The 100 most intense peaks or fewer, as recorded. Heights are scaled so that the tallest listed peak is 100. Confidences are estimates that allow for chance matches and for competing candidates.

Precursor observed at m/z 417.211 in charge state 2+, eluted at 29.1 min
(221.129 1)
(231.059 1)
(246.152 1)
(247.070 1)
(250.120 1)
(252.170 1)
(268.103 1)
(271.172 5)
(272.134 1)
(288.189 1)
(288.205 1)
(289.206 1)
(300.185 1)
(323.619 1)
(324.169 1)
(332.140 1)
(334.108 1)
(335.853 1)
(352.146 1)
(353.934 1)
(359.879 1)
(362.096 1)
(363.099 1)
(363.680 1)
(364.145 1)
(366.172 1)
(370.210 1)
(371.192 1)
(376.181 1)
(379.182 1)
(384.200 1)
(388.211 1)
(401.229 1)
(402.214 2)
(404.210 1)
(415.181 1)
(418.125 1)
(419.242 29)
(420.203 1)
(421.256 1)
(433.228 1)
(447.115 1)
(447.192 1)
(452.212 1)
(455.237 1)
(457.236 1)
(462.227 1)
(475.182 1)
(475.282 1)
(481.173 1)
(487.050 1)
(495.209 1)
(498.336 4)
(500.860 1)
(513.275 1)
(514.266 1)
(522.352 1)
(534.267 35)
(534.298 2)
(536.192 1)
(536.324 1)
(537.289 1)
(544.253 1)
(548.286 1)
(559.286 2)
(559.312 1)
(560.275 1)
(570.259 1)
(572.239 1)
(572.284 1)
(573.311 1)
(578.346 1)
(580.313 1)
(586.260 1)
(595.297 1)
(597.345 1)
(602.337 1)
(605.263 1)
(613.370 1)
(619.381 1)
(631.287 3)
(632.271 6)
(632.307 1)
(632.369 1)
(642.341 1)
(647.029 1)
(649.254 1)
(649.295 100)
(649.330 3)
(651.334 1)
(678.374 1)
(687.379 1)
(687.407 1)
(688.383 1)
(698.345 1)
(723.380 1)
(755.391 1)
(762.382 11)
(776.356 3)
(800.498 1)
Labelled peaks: y2 +LR at 288.205; y3 +M at 419.242; y4 +D at 534.267; y5 +D at 649.295; y6 +L at 762.382; b4 at 415.181; y2-NH3 at 271.172; y3-H2O at 401.229; y3-NH3 at 402.214; y5-H2O at 631.287; y5-NH3 at 632.271; int. DD at 231.059; int. LDDM at 475.182
Suggested sequence: ALDDMLR
Conf.: 99%
Alternative assignments: -
Mods: none
Molecular formula: C34H60N10O12S
Calculated monoisotopic mass: 832.4113 Da
Explained intensity: 70%
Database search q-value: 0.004
Organism: Caulobacter vibrioides
Precursor neutral mass: 832.407 Da

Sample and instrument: Source species: Caulobacter vibrioides NA1000. Sample details: strain: NA1000; medium: PYE. The proteins had been digested by trypsin. Source instrument: timsTOF Pro.